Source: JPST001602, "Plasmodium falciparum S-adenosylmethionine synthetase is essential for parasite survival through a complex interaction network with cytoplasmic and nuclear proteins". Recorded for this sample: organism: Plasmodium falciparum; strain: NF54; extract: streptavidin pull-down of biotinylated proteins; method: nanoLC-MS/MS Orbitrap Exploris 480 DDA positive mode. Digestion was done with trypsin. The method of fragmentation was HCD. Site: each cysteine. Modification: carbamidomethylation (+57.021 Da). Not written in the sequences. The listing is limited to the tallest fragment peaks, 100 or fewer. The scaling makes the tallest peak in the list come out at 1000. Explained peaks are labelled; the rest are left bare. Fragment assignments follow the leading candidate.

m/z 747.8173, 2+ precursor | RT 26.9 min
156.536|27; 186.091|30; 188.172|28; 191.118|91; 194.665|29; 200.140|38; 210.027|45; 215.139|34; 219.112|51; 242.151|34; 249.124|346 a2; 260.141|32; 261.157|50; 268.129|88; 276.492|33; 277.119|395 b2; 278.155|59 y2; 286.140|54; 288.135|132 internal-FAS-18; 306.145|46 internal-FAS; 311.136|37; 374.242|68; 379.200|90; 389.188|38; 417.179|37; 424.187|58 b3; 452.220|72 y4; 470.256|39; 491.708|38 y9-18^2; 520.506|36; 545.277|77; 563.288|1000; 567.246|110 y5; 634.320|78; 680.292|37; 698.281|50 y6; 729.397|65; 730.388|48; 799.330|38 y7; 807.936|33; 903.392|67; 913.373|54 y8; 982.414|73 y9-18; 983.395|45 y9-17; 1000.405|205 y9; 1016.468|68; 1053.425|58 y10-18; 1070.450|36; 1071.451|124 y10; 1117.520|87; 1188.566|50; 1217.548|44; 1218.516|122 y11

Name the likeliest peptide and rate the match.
{"FEFASNTMN[Deamidated]SSMK": "99%"}

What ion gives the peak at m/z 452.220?
It is y4 at m/z 452.220: the last 4 residues (SSMK), charge 1+.

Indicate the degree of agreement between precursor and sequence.
Calculated m/z: 747.8156; error: +2.3 ppm.

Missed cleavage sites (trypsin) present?
None.

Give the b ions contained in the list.
b2 and b3.